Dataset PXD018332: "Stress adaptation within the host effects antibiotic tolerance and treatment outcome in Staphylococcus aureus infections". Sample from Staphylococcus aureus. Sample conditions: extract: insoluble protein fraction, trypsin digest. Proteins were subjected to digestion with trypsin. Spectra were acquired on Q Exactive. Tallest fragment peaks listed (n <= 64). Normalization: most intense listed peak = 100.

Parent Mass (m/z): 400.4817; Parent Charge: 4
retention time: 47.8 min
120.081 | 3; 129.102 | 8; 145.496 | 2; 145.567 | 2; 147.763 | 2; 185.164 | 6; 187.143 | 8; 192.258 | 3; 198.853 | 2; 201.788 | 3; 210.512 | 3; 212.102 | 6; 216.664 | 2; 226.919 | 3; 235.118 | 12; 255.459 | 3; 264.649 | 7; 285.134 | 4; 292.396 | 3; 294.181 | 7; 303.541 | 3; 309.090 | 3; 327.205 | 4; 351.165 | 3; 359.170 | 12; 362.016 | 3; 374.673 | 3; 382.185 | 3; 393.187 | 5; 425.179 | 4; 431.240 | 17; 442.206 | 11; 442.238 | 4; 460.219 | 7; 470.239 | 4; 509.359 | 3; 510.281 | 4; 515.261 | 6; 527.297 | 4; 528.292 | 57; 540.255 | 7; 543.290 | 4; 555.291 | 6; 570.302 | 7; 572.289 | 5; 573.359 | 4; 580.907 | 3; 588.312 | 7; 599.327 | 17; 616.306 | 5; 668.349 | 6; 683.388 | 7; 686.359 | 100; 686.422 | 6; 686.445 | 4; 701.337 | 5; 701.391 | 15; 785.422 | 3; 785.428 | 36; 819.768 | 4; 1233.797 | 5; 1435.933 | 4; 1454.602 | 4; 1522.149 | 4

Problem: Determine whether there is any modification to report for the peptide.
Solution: Negative.

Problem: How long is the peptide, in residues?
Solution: It has 14 residues.

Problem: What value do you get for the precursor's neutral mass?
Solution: Computed: 1597.898 Da. Method: (m/z − 1.00728) × 4.

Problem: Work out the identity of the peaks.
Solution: Imm-F 120.08 | y1-H2O 129.10 | internal-PN 212.10 | internal-PH 235.12 | y4++ 264.65 | internal-HF 285.13 | y2 294.18 | internal-PNF 359.17 | internal-PHF 382.19 | internal-SAPH 393.19 | y3 431.24 | internal-PNFT 460.22 | y4-H2O 510.28 | y4 528.29 | y5 599.33 | y6-H2O 668.35 | b6-H2O 683.39 | y6 686.36 | b6 701.39 | y7 785.43

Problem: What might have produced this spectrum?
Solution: IKPNFTIVSAPHFK (prob. 99%)

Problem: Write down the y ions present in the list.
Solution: y2, y3, y4, y5, y6 and y7.